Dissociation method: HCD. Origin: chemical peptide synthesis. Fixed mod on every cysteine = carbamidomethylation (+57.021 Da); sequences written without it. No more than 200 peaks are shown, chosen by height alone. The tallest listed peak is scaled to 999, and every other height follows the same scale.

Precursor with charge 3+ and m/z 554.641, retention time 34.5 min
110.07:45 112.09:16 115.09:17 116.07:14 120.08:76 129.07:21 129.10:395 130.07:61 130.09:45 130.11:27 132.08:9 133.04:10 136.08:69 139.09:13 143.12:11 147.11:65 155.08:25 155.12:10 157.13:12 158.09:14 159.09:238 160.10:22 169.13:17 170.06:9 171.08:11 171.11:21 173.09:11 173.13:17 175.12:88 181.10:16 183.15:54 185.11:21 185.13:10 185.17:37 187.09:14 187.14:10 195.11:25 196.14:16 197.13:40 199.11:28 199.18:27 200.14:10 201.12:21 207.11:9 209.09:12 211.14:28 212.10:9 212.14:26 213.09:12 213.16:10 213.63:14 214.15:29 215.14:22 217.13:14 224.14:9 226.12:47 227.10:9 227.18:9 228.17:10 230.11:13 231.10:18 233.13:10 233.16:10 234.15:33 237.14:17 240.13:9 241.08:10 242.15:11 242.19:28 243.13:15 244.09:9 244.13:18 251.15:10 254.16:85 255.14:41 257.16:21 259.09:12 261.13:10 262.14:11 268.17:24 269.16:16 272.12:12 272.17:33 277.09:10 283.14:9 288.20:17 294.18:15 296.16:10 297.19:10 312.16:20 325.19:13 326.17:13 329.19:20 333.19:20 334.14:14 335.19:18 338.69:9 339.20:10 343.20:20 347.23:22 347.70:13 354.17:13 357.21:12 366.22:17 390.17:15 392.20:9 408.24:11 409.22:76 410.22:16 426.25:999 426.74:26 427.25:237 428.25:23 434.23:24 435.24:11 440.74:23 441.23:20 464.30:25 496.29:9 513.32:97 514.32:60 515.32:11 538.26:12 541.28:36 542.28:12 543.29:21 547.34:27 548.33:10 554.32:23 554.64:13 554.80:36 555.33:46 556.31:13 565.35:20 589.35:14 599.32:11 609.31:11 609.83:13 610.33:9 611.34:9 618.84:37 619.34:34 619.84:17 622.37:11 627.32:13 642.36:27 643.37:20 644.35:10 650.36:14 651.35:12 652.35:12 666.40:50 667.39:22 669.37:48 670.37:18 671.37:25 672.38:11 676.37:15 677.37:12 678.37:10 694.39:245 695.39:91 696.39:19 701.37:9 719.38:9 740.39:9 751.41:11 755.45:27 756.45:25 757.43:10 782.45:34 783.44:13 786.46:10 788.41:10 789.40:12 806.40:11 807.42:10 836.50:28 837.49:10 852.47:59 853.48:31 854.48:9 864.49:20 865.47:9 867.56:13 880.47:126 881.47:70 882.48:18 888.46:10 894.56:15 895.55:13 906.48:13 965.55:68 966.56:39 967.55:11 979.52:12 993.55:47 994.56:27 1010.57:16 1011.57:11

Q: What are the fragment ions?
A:
112.09	imm(R-NH3)
155.08	internal PG
158.09	y1-NH3
159.09	imm(W)
160.10	imm(W) iso1
175.12	y1
183.15	internal PL-CO
187.14	internal LT-CO
197.13	internal LT-H2O
211.14	internal PL
213.09	internal DP
213.63	y4^2
215.14	internal LT
224.14	b4-NH3^2
231.10	internal TE
237.14	b2-NH3
242.19	internal LK
244.13	internal KD
254.16	b2
255.14	y2-NH3
272.17	y2
312.16	y3-NH3
329.19	y3
335.19	y6^2
338.69	b6-H2O^2
347.70	b6^2
357.21	internal LKD
408.24	y4-H2O
409.22	y4-NH3
410.22	y4-NH3 iso1
426.25	y4
427.25	y4 iso1
428.25	y4 iso2
440.74	b7^2
464.30	b4
541.28	y5
542.28	y5 iso1
543.29	internal WLKD
547.34	b5-H2O
554.64	p^3
565.35	b5
609.83	b10-H2O^2
610.33	b10-H2O^2 iso1
618.84	b10^2
619.34	b10^2 iso1
619.84	b10^2 iso2
651.35	y6-H2O
666.40	a6
669.37	y6
670.37	y6 iso1
676.37	b6-H2O
677.37	b6-NH3
678.37	b6-NH3 iso1
694.39	b6
695.39	b6 iso1
696.39	b6 iso2
782.45	y7
852.47	a7
853.48	a7 iso1
854.48	a7 iso2
880.47	b7
881.47	b7 iso1
882.48	b7 iso2
965.55	a8
966.56	a8 iso1
993.55	b8

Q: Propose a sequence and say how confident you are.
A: PRPLTEWLKDPGPR
Estimated confidence: 0.99

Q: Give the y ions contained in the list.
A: y1, y2, y3, y4, y5, y6 and y7.

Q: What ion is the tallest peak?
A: At m/z 426.25 the ion is y4, which denotes the last 4 residues (PGPR), charge 1+.